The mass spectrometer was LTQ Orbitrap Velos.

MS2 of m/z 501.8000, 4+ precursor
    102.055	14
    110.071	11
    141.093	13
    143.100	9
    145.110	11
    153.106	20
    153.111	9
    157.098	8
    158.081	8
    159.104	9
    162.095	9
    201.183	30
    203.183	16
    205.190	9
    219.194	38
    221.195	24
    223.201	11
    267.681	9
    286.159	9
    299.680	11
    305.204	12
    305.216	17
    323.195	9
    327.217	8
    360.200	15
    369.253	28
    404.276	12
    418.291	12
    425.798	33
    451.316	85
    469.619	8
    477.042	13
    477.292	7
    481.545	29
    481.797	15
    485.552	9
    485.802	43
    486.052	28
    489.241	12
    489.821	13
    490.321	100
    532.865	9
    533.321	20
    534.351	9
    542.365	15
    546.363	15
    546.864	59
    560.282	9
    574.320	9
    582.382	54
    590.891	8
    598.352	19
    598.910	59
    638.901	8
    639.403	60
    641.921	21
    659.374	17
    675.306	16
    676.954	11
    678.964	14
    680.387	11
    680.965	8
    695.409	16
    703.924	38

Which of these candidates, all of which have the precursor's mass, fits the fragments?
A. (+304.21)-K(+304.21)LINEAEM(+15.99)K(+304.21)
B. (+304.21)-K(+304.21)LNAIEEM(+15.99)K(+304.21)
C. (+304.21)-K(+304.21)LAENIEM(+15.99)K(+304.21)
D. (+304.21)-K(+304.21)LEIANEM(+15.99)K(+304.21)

D, which is (+304.21)-K(+304.21)LEIANEM(+15.99)K(+304.21). The number of matched b and y ions is 7 for A, 7 for B, 7 for C and 9 for D.

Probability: 99%
Peak annotations: 102.055 E immonium, 267.681 y2-CH4SO 2+, 299.680 y2 2+, 305.216 intact tag, 425.798 b2 2+, 451.316 y1, 485.802 precursor-CH4SO 4+, 486.052 precursor-CH4SO 4+ 13C, 490.321 b3 2+, 534.351 y2-CH4SO, 546.864 b4 2+, 582.382 b5 2+, 598.352 y2, 639.403 b6 2+, 695.409 b7-NH3 2+, 703.924 b7 2+